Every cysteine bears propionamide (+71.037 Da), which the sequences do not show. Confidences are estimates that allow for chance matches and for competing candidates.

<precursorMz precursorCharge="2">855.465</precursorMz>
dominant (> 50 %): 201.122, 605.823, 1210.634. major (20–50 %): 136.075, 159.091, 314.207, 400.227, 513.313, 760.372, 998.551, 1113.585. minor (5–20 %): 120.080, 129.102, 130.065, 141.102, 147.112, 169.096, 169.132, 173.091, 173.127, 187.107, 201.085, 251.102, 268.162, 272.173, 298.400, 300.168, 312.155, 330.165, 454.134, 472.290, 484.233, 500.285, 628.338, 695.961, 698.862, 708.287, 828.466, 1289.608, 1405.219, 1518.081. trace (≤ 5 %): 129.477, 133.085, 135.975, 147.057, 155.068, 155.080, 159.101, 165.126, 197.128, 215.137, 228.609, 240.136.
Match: TVLWPN[Deamidated]GLSLDIPAGR
Reliability: high
Lower-ranked matches: -
Modified residues: deamidation on N6
Bonds covered: 9 of 15
From protein: Prolow-density lipoprotein receptor-related protein 1 (LRP1, Q07954)
Protein positions: 697-712
Neutral mass: 1708.915 Da
Order taken from the database: T1-V2, G7-L8, S9-L10, P13-R16
Marked peaks:
1210.634 → y12
605.823 → y12++
201.122 → b2
314.207 → b3
998.551 → y10
159.091 → Imm-W
513.313 → y5
400.227 → y4
1113.585 → y11
173.127 → a2
500.285 → b4
828.466 → y8
472.290 → a4
272.173 → int. LW-CO
698.862 → y13++
628.338 → y6
141.102 → int. PA-CO
300.168 → int. LW
169.096 → int. PA

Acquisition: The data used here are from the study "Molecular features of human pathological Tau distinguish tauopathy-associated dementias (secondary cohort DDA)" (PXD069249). Species sampled: Homo sapiens. Recorded for this sample: material: brain tissue, Brodmann area 39; extract: sarkosyl-insoluble fraction; clinical group: Pick's disease. The enzyme used for digestion was trypsin. Measured on Q Exactive HF (HCD).